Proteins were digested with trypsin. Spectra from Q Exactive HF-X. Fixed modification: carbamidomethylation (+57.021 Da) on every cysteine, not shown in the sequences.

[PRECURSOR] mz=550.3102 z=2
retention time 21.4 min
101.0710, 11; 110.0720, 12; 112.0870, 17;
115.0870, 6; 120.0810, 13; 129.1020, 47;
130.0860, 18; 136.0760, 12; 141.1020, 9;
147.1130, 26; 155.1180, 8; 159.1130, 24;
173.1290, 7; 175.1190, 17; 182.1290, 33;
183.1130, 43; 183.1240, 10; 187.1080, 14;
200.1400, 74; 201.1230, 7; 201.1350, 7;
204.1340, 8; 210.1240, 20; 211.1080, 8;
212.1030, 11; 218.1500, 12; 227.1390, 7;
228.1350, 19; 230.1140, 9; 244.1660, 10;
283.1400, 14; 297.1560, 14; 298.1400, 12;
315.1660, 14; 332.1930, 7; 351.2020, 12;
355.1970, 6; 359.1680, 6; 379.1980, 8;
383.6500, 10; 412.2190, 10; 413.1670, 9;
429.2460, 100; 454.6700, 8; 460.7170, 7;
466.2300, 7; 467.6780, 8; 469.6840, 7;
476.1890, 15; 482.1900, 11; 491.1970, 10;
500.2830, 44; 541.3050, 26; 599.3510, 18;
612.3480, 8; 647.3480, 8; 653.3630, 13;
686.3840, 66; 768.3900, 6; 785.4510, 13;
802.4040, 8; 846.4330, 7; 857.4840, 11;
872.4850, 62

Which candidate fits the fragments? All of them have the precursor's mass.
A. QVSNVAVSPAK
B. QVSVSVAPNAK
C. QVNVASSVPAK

B
The counts of b and y ions that match are 6 for A, 11 for B and 4 for C.

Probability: 0.99
Peak assignments: 101.0710 is a1, 129.1020 is y1-18, 130.0860 is y1-17, 147.1130 is y1, 159.1130 is int VS-28, 187.1080 is int VS, 200.1400 is a2, 201.1230 is y2-17, 210.1240 is b2-18, 211.1080 is b2-17, 212.1030 is int PN, 218.1500 is y2, 228.1350 is b2, 283.1400 is int APN, 297.1560 is b3-18, 298.1400 is b3-17, 315.1660 is b3, 332.1930 is y3, 355.1970 is int SVAP, 412.2190 is y4-17, 429.2460 is y4, 500.2830 is y5, 541.3050 is precursor-18^2+, 599.3510 is y6, 653.3630 is b7-18, 686.3840 is y7, 785.4510 is y8, 872.4850 is y9